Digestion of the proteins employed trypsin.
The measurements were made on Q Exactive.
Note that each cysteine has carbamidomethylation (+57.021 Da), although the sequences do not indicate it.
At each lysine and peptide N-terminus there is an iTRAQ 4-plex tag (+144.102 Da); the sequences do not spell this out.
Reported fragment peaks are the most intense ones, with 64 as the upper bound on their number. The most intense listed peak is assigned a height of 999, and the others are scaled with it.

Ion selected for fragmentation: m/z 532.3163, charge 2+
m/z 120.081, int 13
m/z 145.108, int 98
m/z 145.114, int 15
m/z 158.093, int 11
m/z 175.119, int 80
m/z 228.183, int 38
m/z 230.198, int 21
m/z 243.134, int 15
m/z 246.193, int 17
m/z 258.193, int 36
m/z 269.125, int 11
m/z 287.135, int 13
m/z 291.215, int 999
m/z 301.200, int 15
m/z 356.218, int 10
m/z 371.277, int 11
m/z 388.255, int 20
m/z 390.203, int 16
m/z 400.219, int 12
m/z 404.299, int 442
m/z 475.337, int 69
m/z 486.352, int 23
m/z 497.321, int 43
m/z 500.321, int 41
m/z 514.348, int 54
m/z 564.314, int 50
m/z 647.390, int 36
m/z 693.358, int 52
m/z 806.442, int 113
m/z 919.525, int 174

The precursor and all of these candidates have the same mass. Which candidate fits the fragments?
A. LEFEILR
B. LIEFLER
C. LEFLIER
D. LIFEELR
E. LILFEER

Option B, LIEFLER.

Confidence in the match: 99%
Ion assignments:
  175.119 y1
  564.314 y4
  693.358 y5
  806.442 y6
  258.193 b1
  371.277 b2
  500.321 b3
  647.390 b4
  158.093 y1-NH3
  287.135 y2-NH3
  400.219 y3-NH3
  230.198 a1
  120.081 immonium F
  145.108 intact tag